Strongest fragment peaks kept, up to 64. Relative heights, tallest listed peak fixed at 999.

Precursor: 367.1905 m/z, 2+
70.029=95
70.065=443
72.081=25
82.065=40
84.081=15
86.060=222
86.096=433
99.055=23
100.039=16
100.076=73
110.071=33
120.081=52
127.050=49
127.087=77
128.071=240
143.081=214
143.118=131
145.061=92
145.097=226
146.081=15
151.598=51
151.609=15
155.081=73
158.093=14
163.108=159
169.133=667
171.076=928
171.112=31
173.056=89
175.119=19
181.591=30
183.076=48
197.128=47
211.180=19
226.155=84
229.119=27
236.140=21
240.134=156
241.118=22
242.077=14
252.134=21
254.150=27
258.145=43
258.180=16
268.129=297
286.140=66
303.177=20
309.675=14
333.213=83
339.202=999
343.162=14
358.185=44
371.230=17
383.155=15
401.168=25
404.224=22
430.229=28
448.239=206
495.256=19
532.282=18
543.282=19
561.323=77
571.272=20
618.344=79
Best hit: DGLDVSK
Estimated confidence: fairly high
Other possibilities: none
Modified residues: none; Elemental formula: C30H52N8O13; Precursor mass error: +1.4 ppm; Share of listed intensity explained: 23%; Protein: Cytoplasmic dynein 1 heavy chain 1 (DYNC1H1, Q14204); Position in protein: 534-540; Precursor neutral mass: 732.366 Da; Residues the ladder does not order: V5-K7
Annotated peaks: 72.081: immonium V; 84.081: immonium K-17; 86.096: immonium L/I; 145.061: a2; 173.056: b2; 258.145: a3; 268.129: b3-18; 286.140: b3; 309.675: y6(2+); 333.213: y3; 358.185: precursor-18(2+); 383.155: b4-18; 401.168: b4; 430.229: y4-18; 448.239: y4; 561.323: y5; 618.344: y6

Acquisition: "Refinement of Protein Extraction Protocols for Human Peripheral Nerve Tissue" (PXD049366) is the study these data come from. Source organism: Homo sapiens. Sample conditions: material: sural nerve tissue, fresh frozen; extract: 8 M urea, Bioruptor sonication. The protease used was trypsin. Which instrument and fragmentation? Orbitrap Eclipse and HCD.